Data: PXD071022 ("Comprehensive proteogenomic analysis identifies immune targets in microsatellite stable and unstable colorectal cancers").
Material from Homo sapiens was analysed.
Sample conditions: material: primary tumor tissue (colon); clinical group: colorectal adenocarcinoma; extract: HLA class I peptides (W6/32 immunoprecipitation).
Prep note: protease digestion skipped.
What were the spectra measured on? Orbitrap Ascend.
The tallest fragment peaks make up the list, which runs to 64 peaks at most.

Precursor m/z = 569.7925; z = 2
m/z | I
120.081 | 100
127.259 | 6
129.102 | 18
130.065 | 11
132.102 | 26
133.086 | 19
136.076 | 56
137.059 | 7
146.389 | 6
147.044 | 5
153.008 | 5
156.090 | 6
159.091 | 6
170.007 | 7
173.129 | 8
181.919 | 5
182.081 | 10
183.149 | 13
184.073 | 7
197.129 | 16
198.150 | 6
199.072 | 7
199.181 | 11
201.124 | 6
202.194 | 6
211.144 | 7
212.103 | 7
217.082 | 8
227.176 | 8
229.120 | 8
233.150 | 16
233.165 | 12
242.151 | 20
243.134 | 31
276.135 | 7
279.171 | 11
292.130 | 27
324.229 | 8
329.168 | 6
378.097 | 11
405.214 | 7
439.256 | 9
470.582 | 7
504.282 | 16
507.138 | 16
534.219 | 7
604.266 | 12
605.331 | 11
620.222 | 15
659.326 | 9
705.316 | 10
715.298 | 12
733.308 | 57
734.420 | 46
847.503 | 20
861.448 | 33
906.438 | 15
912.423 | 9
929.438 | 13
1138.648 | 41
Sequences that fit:
1. KEFVTWDTL: near certain
Modifications: none; Calculated monoisotopic mass: 1137.5706 Da; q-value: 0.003; Protein match: Transient receptor potential cation channel subfamily M member 2 (TRPM2, O94759); Species: Homo sapiens
Peak annotations: 120.081 imm. F | 132.102 y(1) | 233.150 y(2) | 504.282 b(4) | 906.438 b(7) | 605.331 b(5) | 405.214 b(3) | 159.091 imm. W